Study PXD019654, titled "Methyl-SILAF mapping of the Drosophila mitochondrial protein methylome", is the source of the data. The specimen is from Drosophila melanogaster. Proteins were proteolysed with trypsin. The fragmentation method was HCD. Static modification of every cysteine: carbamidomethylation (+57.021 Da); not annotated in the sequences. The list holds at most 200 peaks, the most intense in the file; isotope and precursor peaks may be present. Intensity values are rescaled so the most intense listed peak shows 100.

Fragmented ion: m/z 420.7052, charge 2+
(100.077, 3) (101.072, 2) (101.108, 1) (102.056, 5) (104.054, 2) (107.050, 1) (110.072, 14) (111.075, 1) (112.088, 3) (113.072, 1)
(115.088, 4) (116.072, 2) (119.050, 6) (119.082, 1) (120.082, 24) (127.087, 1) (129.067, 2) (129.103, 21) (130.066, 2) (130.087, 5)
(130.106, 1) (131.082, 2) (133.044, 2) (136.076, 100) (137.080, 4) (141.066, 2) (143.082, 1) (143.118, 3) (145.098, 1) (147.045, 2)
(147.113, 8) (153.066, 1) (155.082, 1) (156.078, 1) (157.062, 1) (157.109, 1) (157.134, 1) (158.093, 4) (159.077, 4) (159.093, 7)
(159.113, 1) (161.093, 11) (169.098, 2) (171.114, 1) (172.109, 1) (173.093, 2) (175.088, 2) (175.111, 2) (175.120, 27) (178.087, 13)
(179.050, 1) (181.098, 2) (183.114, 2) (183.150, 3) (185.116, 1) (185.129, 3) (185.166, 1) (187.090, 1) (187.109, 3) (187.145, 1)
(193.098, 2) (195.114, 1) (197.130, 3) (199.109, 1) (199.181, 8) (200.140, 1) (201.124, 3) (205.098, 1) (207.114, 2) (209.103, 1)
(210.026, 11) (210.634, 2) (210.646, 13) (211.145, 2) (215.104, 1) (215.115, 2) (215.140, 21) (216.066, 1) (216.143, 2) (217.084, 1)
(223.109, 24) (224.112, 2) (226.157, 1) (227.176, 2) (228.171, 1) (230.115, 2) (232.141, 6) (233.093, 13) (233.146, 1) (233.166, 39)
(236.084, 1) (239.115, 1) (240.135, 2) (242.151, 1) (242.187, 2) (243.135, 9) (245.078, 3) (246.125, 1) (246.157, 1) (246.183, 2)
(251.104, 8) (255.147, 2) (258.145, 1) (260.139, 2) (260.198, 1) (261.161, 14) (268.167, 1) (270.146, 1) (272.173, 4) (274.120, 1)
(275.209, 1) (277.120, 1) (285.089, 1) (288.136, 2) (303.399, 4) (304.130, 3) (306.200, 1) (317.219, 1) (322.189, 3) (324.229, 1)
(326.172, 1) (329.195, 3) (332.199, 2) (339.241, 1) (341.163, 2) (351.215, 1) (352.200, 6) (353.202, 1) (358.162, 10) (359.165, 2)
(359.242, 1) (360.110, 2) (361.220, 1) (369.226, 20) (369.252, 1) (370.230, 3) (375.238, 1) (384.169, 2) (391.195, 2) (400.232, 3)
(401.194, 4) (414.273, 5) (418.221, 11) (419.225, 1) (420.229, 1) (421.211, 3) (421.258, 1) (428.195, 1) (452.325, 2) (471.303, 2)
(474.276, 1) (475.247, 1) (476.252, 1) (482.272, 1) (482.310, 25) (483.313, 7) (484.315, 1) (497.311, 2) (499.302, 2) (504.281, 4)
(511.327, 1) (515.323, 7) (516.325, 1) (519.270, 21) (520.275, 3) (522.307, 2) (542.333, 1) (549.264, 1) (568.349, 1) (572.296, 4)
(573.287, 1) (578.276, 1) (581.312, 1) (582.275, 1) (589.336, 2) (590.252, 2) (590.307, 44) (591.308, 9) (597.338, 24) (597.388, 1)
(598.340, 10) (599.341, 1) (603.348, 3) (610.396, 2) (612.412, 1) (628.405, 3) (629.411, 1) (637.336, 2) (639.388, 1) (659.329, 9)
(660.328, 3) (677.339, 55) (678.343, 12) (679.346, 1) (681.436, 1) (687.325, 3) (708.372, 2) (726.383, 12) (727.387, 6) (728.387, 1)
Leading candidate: YSATWGR - 0.99
Modified residues: none | Formula: C38H53N11O11 | Calculated monoisotopic mass: 839.3926 Da | Precursor error: +3.9 ppm | Intensity explained: 41% | Precursor neutral mass: 839.396 Da | Residues whose order the peaks leave open: none
Assigned peaks: 175.12 y1; 232.14 y2; 418.22 y3; 519.27 y4; 260.14 y4(2+); 590.31 y5; 677.34 y6; 251.10 b2; 157.11 y1-H2O; 158.09 y1-NH3; 215.12 y2-NH3; 401.19 y3-NH3; 572.30 y5-H2O; 659.33 y6-H2O; 233.09 b2-H2O; 304.13 b3-H2O; 223.11 a2; 131.08 int SA-CO; 141.07 int SA-H2O; 145.10 int AT-CO; 155.08 int AT-H2O; 159.08 int SA; 173.09 int AT; 288.14 int TW; 112.09 imm R-NH3; 136.08 imm Y; 159.09 imm W; 137.08 imm Y+i; 224.11 a2+i; 233.15 y2+i; 419.23 y3+i; 520.28 y4+i; 591.31 y5+i; 660.33 y6-H2O+i; 678.34 y6+i; 679.35 y6+2i